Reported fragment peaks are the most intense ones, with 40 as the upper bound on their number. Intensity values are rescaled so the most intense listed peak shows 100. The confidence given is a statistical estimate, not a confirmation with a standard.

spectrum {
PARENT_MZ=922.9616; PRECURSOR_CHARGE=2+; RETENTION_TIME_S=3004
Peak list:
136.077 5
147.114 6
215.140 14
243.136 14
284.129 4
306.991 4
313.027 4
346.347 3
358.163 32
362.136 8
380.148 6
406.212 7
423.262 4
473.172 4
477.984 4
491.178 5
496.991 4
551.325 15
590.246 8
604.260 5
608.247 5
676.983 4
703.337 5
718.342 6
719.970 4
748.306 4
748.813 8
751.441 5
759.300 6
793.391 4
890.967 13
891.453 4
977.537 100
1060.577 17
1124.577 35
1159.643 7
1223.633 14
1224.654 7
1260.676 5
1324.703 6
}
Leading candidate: IEDYTVM(+15.99)PESIQYIK
How sure: high, 99%
Modifications: oxidation on M7 | Monoisotopic mass: 1843.8914 Da | Backbone bonds with an ion: 10 of 14 | Protein: Interleukin-1 receptor-like 2 (IL1RL2, Q9HB29) | Position in protein: 491-505 | Species: Homo sapiens | Measured neutral mass: 1843.909 Da
What each peak is: 136.08 immonium Y; 147.11 y1+; 215.14 a2+; 243.14 b2+; 358.16 b3+; 362.14 int. DYT-H2O; 380.15 int. DYT; 423.26 y3+; 551.33 y4+; 604.26 b5-H2O+; 703.34 b6-H2O+; 718.34 int. PESIQY; 751.44 y6+; 793.39 y13-NH3++; 890.97 precursor-CH4SO++; 977.54 y8+; 1060.58 y9-CH4SO+; 1124.58 y9+; 1159.64 y10-CH4SO+; 1223.63 y10+; 1324.70 y11+

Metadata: The sample originates from Homo sapiens. Digestion was done with trypsin. Peptides were fragmented with HCD.